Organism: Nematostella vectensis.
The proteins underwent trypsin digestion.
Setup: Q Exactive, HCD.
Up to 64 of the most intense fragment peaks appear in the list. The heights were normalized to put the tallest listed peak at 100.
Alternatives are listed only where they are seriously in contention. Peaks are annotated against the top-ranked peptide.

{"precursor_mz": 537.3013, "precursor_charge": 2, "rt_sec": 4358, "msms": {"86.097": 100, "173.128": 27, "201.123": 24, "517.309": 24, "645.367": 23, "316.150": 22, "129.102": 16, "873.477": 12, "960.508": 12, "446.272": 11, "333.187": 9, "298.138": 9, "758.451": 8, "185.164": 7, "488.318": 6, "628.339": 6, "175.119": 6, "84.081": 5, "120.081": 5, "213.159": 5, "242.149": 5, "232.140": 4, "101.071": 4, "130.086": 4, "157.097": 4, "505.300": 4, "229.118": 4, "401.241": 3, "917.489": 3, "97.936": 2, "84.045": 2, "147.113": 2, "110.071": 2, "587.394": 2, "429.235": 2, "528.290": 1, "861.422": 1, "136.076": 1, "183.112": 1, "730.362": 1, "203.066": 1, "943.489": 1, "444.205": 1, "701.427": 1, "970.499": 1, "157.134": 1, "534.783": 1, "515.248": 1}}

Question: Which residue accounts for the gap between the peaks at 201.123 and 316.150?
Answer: The two peaks differ by 115.027; this matches aspartate (D), residue mass 115.027.

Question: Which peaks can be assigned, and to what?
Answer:
imm Q-NH3 84.045
imm L/I 86.097
imm Q 101.071
a2 173.128
y1 175.119
b2-H2O 183.112
b2 201.123
int SD 203.066
int DL 229.118
y2 232.140
int LQ 242.149
b3-H2O 298.138
b3 316.150
y3 333.187
a4 401.241
b4 429.235
int SDLQ 444.205
y4 446.272
y5 517.309
precursor-H2O(2+) 528.290
y6 645.367
y7 758.451
y8 873.477
y9-NH3 943.489
y9 960.508

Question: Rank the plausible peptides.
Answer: ISDLQALTGR
Confidence: confident, 99%